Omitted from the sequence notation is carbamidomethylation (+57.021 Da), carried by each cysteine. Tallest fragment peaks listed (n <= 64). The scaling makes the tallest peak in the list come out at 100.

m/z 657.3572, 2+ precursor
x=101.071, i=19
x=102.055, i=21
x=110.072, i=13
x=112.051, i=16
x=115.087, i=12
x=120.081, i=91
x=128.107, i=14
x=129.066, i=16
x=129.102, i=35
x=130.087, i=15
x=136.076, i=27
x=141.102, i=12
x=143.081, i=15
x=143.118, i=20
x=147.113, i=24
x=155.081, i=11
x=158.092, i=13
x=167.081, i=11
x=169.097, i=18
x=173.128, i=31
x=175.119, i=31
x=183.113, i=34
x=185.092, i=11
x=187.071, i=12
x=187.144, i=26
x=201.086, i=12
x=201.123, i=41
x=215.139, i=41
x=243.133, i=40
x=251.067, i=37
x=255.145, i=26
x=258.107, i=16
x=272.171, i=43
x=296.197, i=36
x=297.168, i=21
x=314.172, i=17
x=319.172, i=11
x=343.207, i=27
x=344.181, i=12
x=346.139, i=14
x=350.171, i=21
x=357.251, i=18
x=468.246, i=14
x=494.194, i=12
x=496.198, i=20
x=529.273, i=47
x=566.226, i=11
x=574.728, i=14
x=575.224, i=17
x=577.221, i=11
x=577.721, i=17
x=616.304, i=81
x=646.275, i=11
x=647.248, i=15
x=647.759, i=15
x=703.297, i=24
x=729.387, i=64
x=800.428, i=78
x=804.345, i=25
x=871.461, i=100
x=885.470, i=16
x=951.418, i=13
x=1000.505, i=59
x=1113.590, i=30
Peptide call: VTLEAALSGEAPR (0.99)
Precursor mass error: +0.9 ppm | Intensity explained: 59% | Protein's organism: Chlorella vulgaris | Precursor neutral mass: 1312.700 Da
Identified fragments: imm. E (102.055), internal AA-CO (115.087), internal AP-CO (141.102), internal AA (143.081), y(1)-NH3 (158.092), internal AP (169.097), a(2) (173.128), y(1) (175.119), b(2)-H2O (183.113), internal GE (187.071), internal TL-CO (187.144), internal EA (201.086), b(2) (201.123), internal TL (215.139), internal LE (243.133), y(2)-NH3 (255.145), internal GEA (258.107), y(2) (272.171), b(3)-H2O (296.197), internal LEA (314.172), y(3) (343.207), internal TLE (344.181), y(5) (529.273), y(6) (616.304), y(7) (729.387), y(8) (800.428), y(9) (871.461), y(10) (1000.505), y(11) (1113.590)

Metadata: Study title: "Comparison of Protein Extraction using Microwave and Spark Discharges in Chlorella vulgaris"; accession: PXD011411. Taxon: Chlorella vulgaris. Recorded for this sample: material: whole cells; treatment: spark discharge; extract: pellet; time: directly processed. Protein cleavage by trypsin. The instrument was Q Exactive, and the fragmentation method was HCD.